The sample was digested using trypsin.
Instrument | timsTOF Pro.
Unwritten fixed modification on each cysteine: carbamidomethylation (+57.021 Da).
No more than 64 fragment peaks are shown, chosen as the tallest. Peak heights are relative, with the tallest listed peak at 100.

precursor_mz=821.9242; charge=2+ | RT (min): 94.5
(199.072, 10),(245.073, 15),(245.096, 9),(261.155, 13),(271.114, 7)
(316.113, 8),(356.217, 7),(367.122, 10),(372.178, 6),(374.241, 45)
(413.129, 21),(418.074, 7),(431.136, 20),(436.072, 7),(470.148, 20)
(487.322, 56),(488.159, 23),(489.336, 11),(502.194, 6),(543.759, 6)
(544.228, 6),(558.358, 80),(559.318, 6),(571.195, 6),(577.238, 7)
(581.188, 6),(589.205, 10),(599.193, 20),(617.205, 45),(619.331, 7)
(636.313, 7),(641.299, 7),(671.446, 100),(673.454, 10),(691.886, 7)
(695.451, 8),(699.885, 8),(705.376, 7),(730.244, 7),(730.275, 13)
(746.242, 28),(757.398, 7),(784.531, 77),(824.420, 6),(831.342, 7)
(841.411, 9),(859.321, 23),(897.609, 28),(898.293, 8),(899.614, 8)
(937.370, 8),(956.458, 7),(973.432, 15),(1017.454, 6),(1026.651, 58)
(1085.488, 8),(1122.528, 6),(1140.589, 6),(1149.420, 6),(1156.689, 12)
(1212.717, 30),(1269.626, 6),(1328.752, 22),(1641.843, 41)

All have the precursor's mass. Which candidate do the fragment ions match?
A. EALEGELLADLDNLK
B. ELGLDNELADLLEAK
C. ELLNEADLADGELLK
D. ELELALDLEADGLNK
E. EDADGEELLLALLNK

E = EDADGEELLLALLNK. Matched ions (b and y): 3 for A, 1 for B, 2 for C, 5 for D and 20 for E.

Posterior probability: 99%
Peak annotations:
671.446 → y6+
558.358 → y5+
784.531 → y7+
1026.651 → y9+
487.322 → y4+
617.205 → b6+
374.241 → y3+
1212.717 → y11+
746.242 → b7+
897.609 → y8+
859.321 → b8+
488.159 → b5+
413.129 → b4-H2O+
470.148 → b5-H2O+
431.136 → b4+
599.193 → b6-H2O+
245.073 → b2+
261.155 → y2+
589.205 → a6+
316.113 → b3+
1085.488 → b10+
699.885 → y13++
356.217 → int. ELL
757.398 → y14++
1269.626 → b12+